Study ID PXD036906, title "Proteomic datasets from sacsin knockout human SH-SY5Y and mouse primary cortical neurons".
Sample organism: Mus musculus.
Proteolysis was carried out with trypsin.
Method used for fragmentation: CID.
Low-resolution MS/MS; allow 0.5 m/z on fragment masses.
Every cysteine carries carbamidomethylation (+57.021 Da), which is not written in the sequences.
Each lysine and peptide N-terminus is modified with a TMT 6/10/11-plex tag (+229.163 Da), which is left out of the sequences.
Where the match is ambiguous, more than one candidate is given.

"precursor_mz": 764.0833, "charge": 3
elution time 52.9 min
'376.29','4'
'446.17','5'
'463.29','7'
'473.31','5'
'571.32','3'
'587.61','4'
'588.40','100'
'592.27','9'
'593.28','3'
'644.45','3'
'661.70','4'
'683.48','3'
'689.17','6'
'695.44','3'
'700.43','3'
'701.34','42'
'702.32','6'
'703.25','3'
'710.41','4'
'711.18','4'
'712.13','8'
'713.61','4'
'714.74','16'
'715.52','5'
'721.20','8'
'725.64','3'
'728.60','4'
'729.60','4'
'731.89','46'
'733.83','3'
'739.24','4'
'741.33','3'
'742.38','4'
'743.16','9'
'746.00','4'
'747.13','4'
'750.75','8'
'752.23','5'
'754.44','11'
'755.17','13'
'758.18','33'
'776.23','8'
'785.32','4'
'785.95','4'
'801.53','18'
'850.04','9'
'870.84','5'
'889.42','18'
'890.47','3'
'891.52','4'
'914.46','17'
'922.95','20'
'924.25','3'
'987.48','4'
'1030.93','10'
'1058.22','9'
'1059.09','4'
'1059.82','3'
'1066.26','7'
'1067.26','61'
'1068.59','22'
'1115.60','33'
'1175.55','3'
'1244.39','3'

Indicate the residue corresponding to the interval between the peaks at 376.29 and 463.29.
A gap of 87.00 fits serine (S), residue mass 87.03.

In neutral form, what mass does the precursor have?
That works out to 2289.228 Da: (m/z − 1.00728) × 3.

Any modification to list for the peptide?
No reportable modification.

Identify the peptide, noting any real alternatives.
SENESLPEPKEESK
Confidence: confident, 99%

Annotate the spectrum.
y1 376.29, b2 446.17, y2 463.29, y6++ 588.40, y3 592.27, y3 iso1 593.28, b4 689.17, y8++ 701.34, y4 721.20, b5 776.23, y10++ 801.53, b11++ 850.04, b6 889.42, b6 iso1 890.47, y12++ 922.95, y13++ 987.48, b8 1115.60, y6 1175.55